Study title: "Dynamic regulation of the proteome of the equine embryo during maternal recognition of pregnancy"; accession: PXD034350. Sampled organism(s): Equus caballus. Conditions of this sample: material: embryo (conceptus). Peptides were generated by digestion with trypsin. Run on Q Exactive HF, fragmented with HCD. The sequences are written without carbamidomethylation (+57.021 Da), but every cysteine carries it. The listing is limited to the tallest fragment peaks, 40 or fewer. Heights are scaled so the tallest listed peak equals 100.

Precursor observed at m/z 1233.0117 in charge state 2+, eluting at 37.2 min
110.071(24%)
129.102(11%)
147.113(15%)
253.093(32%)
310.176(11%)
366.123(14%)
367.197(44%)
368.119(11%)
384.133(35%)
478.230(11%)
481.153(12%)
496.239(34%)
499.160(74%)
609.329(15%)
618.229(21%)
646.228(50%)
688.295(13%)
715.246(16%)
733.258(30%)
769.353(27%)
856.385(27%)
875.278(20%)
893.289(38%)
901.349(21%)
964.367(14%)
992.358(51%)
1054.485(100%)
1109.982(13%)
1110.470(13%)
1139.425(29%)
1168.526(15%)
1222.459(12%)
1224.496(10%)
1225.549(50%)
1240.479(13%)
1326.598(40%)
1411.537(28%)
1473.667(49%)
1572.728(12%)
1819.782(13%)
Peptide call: MDHDFSCVFTGNPTSCIEGYK
ID confidence: very strong
Modified residues: only the fixed ones | Precursor error: -1.8 ppm | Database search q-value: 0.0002 | Protein: Uncharacterized protein (LOC102148236, A0A9L0RG39) | Taxon: Equus caballus
Peak identities:
147.113  y1
310.176  y2
367.197  y3
496.239  y4
609.329  y5
769.353  y6
856.385  y7
1054.485  y9
1168.526  y10
1225.549  y11
1326.598  y12
1473.667  y13
1572.728  y14
1819.782  y16
1109.982  y19(2+)
384.133  b3
499.160  b4
646.228  b5
733.258  b6
893.289  b7
992.358  b8
1139.425  b9
1240.479  b10
1411.537  b12
129.102  y1-H2O
478.230  y4-H2O
366.123  b3-H2O
481.153  b4-H2O
715.246  b6-H2O
875.278  b7-H2O
1222.459  b10-H2O
618.229  a5
964.367  a8
1224.496  prec-NH3(2+)
253.093  int. DH
368.119  int. DHD
688.295  int. PTSCIE
110.071  Imm-H